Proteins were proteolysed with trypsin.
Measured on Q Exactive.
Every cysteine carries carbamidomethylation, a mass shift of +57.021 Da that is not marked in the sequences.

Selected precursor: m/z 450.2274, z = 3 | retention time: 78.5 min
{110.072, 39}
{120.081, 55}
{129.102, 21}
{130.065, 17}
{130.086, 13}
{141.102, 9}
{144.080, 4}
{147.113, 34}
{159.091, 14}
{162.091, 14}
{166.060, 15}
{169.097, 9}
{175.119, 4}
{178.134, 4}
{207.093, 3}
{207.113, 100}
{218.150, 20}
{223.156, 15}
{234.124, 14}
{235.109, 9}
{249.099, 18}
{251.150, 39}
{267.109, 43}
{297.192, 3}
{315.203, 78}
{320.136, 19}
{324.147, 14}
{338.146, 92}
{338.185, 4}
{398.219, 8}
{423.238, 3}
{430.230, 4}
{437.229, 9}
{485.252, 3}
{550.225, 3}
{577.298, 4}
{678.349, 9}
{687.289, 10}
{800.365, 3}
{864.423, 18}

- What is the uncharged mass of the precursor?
  Evaluating 3 × (m/z − 1.00728) gives 1347.660 Da.

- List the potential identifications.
  SFLHWTFDPAK
Assignment confidence: 99%

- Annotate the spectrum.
  207.11 [a2]; 315.20 [y3]; 120.08 [F immonium]; 110.07 [H immonium]; 251.15 [LH internal]; 147.11 [y1]; 129.10 [y1-H2O]; 218.15 [y2]; 864.42 [y7]; 223.16 [LH-CO internal]; 159.09 [W immonium]; 234.12 [b4-H2O++]; 324.15 [HW internal]; 130.09 [y1-NH3]; 169.10 [PA internal]; 141.10 [PA-CO internal]; 235.11 [b2]; 437.23 [LHW internal]; 678.35 [y6]; 398.22 [FLH internal]; 430.23 [y4]; 577.30 [y5]; 485.25 [b4]; 297.19 [y3-H2O]

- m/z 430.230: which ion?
  You are looking at y4 at m/z 430.230, which corresponds to the last 4 residues (DPAK), charge 1+.

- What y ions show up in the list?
  y1, y2, y3, y4, y5, y6 and y7.

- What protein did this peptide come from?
  DOMON domain-containing protein (LOC101262042, A0A3Q7I3M8), residues 50 to 60.